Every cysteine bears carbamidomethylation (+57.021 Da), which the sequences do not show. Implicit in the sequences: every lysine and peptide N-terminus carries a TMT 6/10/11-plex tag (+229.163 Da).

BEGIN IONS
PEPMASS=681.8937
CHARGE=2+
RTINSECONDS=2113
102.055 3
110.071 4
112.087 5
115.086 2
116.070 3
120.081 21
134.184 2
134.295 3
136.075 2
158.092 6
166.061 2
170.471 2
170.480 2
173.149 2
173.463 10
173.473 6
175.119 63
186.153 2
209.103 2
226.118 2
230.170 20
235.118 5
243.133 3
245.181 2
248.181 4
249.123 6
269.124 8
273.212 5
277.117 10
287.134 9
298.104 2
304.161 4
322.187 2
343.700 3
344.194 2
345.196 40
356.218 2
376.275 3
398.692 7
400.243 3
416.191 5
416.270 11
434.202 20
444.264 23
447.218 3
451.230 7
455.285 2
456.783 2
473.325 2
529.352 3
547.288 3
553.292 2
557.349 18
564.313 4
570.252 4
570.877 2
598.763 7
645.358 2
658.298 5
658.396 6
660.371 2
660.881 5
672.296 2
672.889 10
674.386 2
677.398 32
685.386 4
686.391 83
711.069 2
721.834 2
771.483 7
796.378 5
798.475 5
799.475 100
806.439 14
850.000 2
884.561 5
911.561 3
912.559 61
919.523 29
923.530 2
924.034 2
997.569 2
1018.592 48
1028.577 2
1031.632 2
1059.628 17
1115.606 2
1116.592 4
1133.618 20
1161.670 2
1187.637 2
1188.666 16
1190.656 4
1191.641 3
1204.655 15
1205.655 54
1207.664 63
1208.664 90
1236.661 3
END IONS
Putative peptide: DVLELIFER 0.99
PTMs: only the fixed ones; Chemical formula: C60[13C]4H104N13[15N]O18; Monoisotopic mass: 1361.7758 Da; Precursor error: -2.1 ppm; Intensity explained: 63%; From protein: Uncharacterized protein (CTHT_0059960, G0SEW7); Order not fixed by the main ion series: none
Fragment annotation: 175.119: y1, 304.161: y2, 451.230: y3, 564.313: y4, 677.398: y5, 806.439: y6, 919.523: y7, 1018.592: y8, 345.196: b1, 444.264: b2, 557.349: b3, 686.391: b4, 799.475: b5, 912.559: b6, 1059.628: b7, 1188.666: b8, 158.092: y1-NH3, 287.134: y2-NH3, 434.202: y3-NH3, 547.288: y4-NH3, 660.371: y5-NH3, 416.270: a2, 529.352: a3, 658.396: a4, 771.483: a5, 884.561: a6, 1031.632: a7, 672.889: prec-H2O(2+), 243.133: int(LE), 249.123: int(FE-CO), 277.117: int(FE), 356.218: int(LEL), 455.285: int(VLEL), 102.055: E immonium, 112.087: R-NH3 immonium, 120.081: F immonium, 230.170: cleaved tag

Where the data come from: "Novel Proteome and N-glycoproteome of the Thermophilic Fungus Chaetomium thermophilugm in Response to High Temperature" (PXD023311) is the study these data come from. Biological source: Thermochaetoides thermophila. Sample details: strain: CGMCC 3.17990; material: mycelium; medium: CCM medium; time: 3 days growth; temperature: 30, 50 and 55 °C mixed in one TMT set; fraction: 2. The peptides result from digestion with trypsin. Acquired on Q Exactive Plus with HCD.